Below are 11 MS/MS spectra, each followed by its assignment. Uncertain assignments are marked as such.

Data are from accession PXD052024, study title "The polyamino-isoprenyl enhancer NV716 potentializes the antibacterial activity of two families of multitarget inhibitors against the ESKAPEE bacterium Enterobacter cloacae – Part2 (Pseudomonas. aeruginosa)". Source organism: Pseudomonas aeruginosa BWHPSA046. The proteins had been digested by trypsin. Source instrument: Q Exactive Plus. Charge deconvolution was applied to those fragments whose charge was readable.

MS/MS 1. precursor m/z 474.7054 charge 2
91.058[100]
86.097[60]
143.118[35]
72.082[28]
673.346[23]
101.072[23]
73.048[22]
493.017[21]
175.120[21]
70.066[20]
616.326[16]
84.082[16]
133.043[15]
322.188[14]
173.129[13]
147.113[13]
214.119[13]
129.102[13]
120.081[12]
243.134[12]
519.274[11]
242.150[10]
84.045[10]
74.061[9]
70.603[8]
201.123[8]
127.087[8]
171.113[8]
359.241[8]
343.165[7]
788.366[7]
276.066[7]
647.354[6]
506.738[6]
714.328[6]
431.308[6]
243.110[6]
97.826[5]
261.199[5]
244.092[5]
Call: C[Carbamidomethyl]DGPC[Carbamidomethyl]ALR
Match probability: 0.99
PTMs: carbamidomethylation on C1 and carbamidomethylation on C5 | Formula: C36H61N13O13S2 | Precursor mass error: +1.0 ppm | Order taken from the database: C1-D2, A6-L7
Assigned peaks: 70.07 -> imm(P), 86.10 -> imm(L/I), 133.04 -> a1, 175.12 -> y1, 276.07 -> b2, 359.24 -> y3, 519.27 -> y4, 616.33 -> y5, 673.35 -> y6

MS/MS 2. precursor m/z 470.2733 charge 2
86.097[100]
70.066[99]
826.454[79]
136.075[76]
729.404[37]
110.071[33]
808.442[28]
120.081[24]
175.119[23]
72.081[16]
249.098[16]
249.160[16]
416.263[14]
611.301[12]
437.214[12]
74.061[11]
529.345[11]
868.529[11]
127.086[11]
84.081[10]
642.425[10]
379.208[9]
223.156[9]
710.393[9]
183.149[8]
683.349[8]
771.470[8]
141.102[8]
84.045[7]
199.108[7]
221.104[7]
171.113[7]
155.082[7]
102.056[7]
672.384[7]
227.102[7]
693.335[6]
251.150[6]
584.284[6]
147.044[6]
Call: IPGTWIPR
Match probability: 0.50
Lower-ranked matches: LPGTWIPR, 0.50
Mass alone cannot separate the I and L versions.
Assigned peaks, assuming the first: 70.07 -> imm(P), 74.06 -> imm(T), 86.10 -> imm(L/I), 127.09 -> PG-CO internal, 155.08 -> PG internal, 175.12 -> y1, 183.15 -> a2, 672.38 -> y5, 729.40 -> y6, 808.44 -> y7-H2O, 826.45 -> y7

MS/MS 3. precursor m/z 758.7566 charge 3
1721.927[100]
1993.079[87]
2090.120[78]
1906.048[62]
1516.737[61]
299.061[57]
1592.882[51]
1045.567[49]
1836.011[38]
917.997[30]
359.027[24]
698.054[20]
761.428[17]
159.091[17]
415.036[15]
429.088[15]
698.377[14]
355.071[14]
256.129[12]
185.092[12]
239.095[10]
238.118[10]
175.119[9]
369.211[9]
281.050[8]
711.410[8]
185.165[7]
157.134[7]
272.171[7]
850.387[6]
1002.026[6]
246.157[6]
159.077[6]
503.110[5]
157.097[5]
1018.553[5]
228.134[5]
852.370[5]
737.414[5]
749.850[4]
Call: LAPSALEATQIRPLATPQGSPR
Match probability: 0.90
PTMs: none | Formula: C99H168N30O31 | Precursor mass error: -0.5 ppm | Order taken from the database: L1-A2, A5-L6, T9-S20
Assigned peaks: 157.10 -> PS-CO internal, 157.13 -> a2, 159.08 -> SA internal, 175.12 -> y1, 185.09 -> PS internal, 238.12 -> APS-H2O internal, 256.13 -> APS internal, 272.17 -> y2, 369.21 -> b4, 761.43 -> y14++, 1045.57 -> y20++, 1592.88 -> y15, 1721.93 -> y16, 1906.05 -> y18, 1993.08 -> y19, 2090.12 -> y20

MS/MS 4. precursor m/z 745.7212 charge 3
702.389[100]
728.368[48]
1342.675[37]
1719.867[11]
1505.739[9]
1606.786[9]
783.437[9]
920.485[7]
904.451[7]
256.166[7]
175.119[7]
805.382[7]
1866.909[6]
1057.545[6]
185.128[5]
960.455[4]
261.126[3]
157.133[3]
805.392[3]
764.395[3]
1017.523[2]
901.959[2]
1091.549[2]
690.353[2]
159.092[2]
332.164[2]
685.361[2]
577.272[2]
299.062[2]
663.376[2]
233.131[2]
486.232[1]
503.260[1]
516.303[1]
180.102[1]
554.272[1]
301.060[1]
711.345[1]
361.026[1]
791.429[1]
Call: LAALM[Oxidation]ITYPSTHGVFEEAIR
Match probability: 0.99
PTMs: oxidation on M5 | Formula: C101H159N25O30S | Precursor mass error: +0.5 ppm | Order taken from the database: L1-A2, P9-T11, G13-V14, F15-I19
Assigned peaks: 157.13 -> a2, 175.12 -> y1, 185.13 -> b2, 256.17 -> b3, 332.16 -> ALM[Oxidation] internal, 764.40 -> y6, 920.49 -> y8, 1057.55 -> y9, 1342.68 -> y12, 1505.74 -> y13, 1606.79 -> y14, 1719.87 -> y15, 1866.91 -> y16

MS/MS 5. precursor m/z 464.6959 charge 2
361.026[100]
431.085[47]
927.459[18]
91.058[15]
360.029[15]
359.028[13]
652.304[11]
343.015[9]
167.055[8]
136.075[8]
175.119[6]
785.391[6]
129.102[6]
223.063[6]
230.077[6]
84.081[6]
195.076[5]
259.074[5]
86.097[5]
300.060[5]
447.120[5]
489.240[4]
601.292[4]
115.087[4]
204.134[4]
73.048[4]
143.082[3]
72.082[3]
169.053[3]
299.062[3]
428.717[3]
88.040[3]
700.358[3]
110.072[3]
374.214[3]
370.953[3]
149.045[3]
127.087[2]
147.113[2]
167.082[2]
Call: EM[Oxidation]YDQAR
Match probability: 0.80
Assigned peaks: 88.04 -> imm(D), 136.08 -> imm(Y), 175.12 -> y1, 259.07 -> b2-H2O, 374.21 -> y3, 489.24 -> y4, 652.30 -> y5

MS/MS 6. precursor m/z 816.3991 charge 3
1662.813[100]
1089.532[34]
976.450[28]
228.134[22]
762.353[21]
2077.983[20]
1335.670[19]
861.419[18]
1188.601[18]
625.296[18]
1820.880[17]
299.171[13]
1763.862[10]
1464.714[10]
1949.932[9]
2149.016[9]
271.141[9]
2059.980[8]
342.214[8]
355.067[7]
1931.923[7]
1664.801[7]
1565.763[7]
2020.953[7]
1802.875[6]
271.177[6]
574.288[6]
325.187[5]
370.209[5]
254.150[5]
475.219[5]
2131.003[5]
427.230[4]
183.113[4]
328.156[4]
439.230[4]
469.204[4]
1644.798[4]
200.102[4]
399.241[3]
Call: GVAAAGAEGTPTEFVIDVHGETYR
Match probability: 0.99
PTMs: none | Formula: C107H163N29O37 | Precursor mass error: -0.4 ppm | Order taken from the database: G1-A3, G20-E21, T22-R24
Assigned peaks: 200.10 -> AAG internal, 228.13 -> b3, 271.14 -> AAAG internal, 271.18 -> a4, 299.17 -> b4, 342.21 -> a5, 370.21 -> b5, 427.23 -> b6, 439.23 -> y3, 475.22 -> PTEF internal, 574.29 -> PTEFV internal, 625.30 -> y5, 762.35 -> y6, 861.42 -> y7, 976.45 -> y8, 1089.53 -> y9, 1188.60 -> y10, 1335.67 -> y11, 1464.71 -> y12, 1565.76 -> y13, 1644.80 -> y14-H2O, 1662.81 -> y14, 1763.86 -> y15, 1802.88 -> y16-H2O, 1820.88 -> y16, 1931.92 -> y17-H2O, 1949.93 -> y17, 2020.95 -> y18, 2059.98 -> y19-H2O, 2077.98 -> y19, 2131.00 -> y20-H2O, 2149.02 -> y20

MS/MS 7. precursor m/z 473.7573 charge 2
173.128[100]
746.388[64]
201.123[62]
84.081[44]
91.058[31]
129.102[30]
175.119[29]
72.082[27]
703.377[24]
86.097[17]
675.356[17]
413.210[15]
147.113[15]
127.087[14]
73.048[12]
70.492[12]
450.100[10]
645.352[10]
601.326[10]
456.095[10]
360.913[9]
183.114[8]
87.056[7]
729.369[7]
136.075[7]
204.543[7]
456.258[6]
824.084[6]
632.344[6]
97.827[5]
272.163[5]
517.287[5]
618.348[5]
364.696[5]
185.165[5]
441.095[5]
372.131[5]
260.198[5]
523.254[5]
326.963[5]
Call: none found

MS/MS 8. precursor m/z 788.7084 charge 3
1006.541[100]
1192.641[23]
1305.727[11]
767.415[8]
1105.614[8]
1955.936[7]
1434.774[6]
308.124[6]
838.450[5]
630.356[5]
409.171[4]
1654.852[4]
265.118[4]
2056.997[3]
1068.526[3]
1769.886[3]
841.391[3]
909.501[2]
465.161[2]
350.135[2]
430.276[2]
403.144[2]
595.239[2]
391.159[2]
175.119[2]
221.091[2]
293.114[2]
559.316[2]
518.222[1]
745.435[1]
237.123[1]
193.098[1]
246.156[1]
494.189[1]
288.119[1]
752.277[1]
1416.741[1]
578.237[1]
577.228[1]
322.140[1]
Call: SGYTGEDGYEISVPAAHAEALAR
Match probability: 0.99
PTMs: none | Formula: C102H154N28O37 | Precursor mass error: +0.2 ppm | Order taken from the database: S1-Y3, G5-E6, G8-Y9, A20-L21
Assigned peaks: 175.12 -> y1, 193.10 -> GY-CO internal, 221.09 -> GY internal, 237.12 -> YT-CO internal, 246.16 -> y2, 265.12 -> YT internal, 288.12 -> TGE internal, 293.11 -> YE internal, 308.12 -> b3, 322.14 -> GYT internal, 350.14 -> GYE internal, 391.16 -> b4-H2O, 403.14 -> TGED internal, 409.17 -> b4, 430.28 -> y4, 465.16 -> EDGY internal, 559.32 -> y5, 577.23 -> b6-H2O, 595.24 -> b6, 630.36 -> y6, 767.42 -> y7, 838.45 -> y8, 909.50 -> y9, 1006.54 -> y10, 1105.61 -> y11, 1192.64 -> y12, 1305.73 -> y13, 1416.74 -> y14-H2O, 1434.77 -> y14, 1654.85 -> y16, 1769.89 -> y17, 1955.94 -> y19, 2057.00 -> y20

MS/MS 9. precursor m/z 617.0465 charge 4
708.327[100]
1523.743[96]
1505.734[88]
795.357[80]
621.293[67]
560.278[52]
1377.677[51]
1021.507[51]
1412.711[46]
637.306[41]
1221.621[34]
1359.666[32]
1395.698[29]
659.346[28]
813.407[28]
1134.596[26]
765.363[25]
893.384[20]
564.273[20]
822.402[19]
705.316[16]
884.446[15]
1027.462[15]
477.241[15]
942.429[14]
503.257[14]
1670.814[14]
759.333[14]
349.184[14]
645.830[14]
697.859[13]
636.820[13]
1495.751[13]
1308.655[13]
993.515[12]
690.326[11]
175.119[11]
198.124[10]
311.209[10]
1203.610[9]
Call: RLLEGEDAHLSSSQFSSGSQSSR
Match probability: 0.99
PTMs: none | Formula: C100H161N33O40 | Precursor mass error: -0.4 ppm | Order taken from the database: R1-D7
Assigned peaks: 175.12 -> y1, 349.18 -> y3, 477.24 -> y4, 564.27 -> y5, 621.29 -> y6, 645.83 -> b12-H2O++, 708.33 -> y7, 795.36 -> y8, 813.41 -> b7, 884.45 -> b8, 942.43 -> y9, 993.52 -> a9, 1021.51 -> b9, 1134.60 -> b10, 1203.61 -> b11-H2O, 1221.62 -> b11, 1308.66 -> b12, 1377.68 -> b13-H2O, 1395.70 -> b13, 1495.75 -> a14, 1505.73 -> b14-H2O, 1523.74 -> b14, 1670.81 -> b15

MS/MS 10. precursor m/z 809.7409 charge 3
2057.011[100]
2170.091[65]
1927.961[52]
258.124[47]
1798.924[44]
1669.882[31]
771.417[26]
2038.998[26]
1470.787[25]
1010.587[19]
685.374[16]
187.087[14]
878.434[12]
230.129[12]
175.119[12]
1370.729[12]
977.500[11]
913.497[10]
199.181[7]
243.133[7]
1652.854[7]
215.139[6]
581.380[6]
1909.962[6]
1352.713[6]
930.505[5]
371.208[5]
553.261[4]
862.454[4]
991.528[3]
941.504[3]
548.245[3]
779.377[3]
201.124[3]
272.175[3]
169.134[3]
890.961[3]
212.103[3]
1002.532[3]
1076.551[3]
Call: AWIEEEQATPFDWSRPPLVR
Match probability: 0.99
PTMs: none | Formula: C112H163N29O32 | Precursor mass error: -0.4 ppm | Order taken from the database: A1-W2, P10-D12, W13-R15, P16-V19
Assigned peaks: 175.12 -> y1, 215.14 -> IE-CO internal, 230.13 -> a2, 243.13 -> IE internal, 258.12 -> b2, 371.21 -> b3, 581.38 -> y5, 685.37 -> y11++, 771.42 -> y13++, 890.96 -> y15-H2O++, 1010.59 -> y8, 1076.55 -> y18-H2O++, 1352.71 -> y11-NH3, 1470.79 -> y12, 1652.85 -> y14-NH3, 1669.88 -> y14, 1798.92 -> y15, 1909.96 -> y16-H2O, 1927.96 -> y16, 2039.00 -> y17-H2O, 2057.01 -> y17, 2170.09 -> y18

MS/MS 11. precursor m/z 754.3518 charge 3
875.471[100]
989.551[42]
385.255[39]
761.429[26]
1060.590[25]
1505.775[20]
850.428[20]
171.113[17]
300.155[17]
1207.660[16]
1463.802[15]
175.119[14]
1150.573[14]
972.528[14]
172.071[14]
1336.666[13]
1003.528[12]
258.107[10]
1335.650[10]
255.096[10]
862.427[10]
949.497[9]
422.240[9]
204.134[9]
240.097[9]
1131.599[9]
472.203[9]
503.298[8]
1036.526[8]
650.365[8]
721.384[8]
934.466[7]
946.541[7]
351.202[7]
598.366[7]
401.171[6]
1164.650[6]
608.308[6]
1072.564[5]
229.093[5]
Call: [Acetyl]-TEQATNGAADEQQPQFSLQR
Match probability: 0.90
PTMs: acetylation on the N-terminus | Formula: C93H145N29O37 | Precursor mass error: -0.9 ppm | Order taken from the database: T1-Q3, T5-E11, P14-Q15, S17-Q19
Assigned peaks: 175.12 -> y1, 255.10 -> b2-H2O, 258.11 -> AAD internal, 401.17 -> b3, 472.20 -> b4, 503.30 -> y4, 650.37 -> y5, 875.47 -> y7, 1003.53 -> y8, 1131.60 -> y9